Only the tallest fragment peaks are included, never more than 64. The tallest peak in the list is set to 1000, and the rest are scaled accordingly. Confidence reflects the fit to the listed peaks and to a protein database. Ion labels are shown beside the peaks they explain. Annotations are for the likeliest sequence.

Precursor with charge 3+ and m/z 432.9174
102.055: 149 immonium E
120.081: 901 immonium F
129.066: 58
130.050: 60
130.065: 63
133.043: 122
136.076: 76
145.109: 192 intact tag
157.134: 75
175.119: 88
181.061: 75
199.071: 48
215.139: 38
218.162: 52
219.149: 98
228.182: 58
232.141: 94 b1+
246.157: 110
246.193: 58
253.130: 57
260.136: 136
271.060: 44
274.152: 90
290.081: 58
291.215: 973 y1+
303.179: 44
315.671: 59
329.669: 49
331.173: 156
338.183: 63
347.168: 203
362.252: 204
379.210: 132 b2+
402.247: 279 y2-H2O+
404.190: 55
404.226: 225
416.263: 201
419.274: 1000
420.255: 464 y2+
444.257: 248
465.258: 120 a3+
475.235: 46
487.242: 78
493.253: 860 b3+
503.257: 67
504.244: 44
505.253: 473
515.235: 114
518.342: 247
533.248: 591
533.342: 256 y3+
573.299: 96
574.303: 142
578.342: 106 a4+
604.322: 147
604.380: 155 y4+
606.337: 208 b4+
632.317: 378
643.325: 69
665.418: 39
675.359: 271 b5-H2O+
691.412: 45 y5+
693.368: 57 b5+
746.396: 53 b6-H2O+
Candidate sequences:
#1 [iTRAQ4plex]-SFNLSALEK[iTRAQ4plex]: 0.99
Chemical formula: C53[13C]6H97N13[15N]2O17; Calculated mass: 1295.7329 Da; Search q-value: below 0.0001; Taxon: Mus musculus; Observed mass: 1295.730 Da

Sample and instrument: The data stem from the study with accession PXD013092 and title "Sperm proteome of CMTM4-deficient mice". The material is from Mus musculus. For digestion, trypsin was used. The experiment used Q Exactive as its mass spectrometer.